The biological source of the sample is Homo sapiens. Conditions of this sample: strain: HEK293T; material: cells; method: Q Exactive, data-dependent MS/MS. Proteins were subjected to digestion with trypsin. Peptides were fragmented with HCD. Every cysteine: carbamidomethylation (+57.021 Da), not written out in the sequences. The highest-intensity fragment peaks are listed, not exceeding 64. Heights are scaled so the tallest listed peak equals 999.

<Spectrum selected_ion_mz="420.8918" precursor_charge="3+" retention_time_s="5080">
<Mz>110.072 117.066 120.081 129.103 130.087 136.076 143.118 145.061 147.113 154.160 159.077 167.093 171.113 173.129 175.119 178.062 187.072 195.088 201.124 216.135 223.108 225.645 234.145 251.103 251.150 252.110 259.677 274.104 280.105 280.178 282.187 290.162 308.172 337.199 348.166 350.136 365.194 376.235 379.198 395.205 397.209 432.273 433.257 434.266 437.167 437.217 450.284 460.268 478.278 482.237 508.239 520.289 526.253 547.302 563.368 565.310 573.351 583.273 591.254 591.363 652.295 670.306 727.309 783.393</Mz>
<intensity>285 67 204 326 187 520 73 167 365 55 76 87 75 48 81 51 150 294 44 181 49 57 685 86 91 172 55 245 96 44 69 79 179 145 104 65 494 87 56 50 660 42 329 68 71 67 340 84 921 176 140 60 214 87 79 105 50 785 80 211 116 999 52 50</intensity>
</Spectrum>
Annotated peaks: 147.113 -> y1 +K, 234.145 -> y2 +S, 397.209 -> y3 +Y, 526.253 -> y4 +E, 583.273 -> y5 +G, 670.306 -> y6 +S, 783.393 -> y7 +L, 171.113 -> b2 +LG, 308.172 -> b3 +H, 365.194 -> b4 +G, 478.278 -> b5 +L, 591.363 -> b6 +L, 129.103 -> y1-H2O, 130.087 -> y1-NH3, 216.135 -> y2-H2O, 379.198 -> y3-H2O, 508.239 -> y4-H2O, 652.295 -> y6-H2O, 290.162 -> b3-H2O, 460.268 -> b5-H2O, 573.351 -> b6-H2O, 143.118 -> a2, 280.178 -> a3, 337.199 -> a4, 450.284 -> a5, 563.368 -> a6, 117.066 -> internal SG-CO, 145.061 -> internal SG, 159.077 -> internal GE-CO, 167.093 -> internal GH-CO, 173.129 -> internal LS-CO, 187.072 -> internal GE, 195.088 -> internal GH, 201.124 -> internal LS, 223.108 -> internal YS-CO, 251.103 -> internal YS, 252.110 -> internal GHG, 274.104 -> internal SGE, 350.136 -> internal GEY, 437.167 -> internal SGEY, 110.072 -> imm(H), 136.076 -> imm(Y)
Top candidate: LGHGLLSGEYSK
Confidence in the match: favoured, 80%
Also possible: LGHGLLSGQ[Deamidated]YSK (outside chance, 10%)
Precursor neutral mass: 1259.654 Da